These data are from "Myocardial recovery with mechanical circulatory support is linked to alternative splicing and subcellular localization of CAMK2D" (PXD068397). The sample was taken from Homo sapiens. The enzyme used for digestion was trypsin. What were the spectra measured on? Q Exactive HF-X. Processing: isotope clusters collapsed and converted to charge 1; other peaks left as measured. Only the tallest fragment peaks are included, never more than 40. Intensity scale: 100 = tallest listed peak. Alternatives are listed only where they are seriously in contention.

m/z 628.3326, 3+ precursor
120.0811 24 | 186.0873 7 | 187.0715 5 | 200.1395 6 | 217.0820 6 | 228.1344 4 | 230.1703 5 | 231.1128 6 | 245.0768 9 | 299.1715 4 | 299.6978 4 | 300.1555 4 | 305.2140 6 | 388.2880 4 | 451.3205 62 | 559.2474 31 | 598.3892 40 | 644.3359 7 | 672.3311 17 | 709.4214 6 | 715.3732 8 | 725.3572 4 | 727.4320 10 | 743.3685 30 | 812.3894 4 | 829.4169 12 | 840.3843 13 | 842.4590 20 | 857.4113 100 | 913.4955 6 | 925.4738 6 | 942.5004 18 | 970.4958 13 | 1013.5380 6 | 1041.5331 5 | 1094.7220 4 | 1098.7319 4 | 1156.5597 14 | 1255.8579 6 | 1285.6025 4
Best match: TGREDIANLADEFK[TMTpro]
Conf.: 0.99
PTMs: a TMTpro tag on K14
Calculated mass: 1881.9757 Da
Precursor error: +0.1 ppm
Explained intensity: 93%
Bonds covered: 9 of 13
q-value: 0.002
Protein: Aconitate hydratase, mitochondrial (ACO2, Q99798)
Protein positions: 310-323
Order not fixed by the main ion series: T1-D5
Assignments:
  857.4113 b8+
  451.3205 y1+
  598.3892 y2+
  559.2474 b5+
  743.3685 b7+
  120.0811 Imm-F
  842.4590 y4+
  942.5004 a9+
  672.3311 b6+
  1156.5597 b11+
  970.4958 b9+
  840.3843 b8-NH3+
  829.4169 a8+
  727.4320 y3+
  245.0768 internal ED
  715.3732 a7+
  644.3359 a6+
  186.0873 internal AN
  1013.5380 a10+
  913.4955 y5+
  217.0820 internal ED-CO
  200.1395 internal NL-CO
  305.2140 tag ion
  709.4214 y3-H2O+
  1041.5331 b10+
  187.0715 internal AD
  228.1344 internal NL
  725.3572 b7-H2O+
  1285.6025 b12+
  300.1555 internal DIA
  299.1715 internal IAN
  299.6978 y2++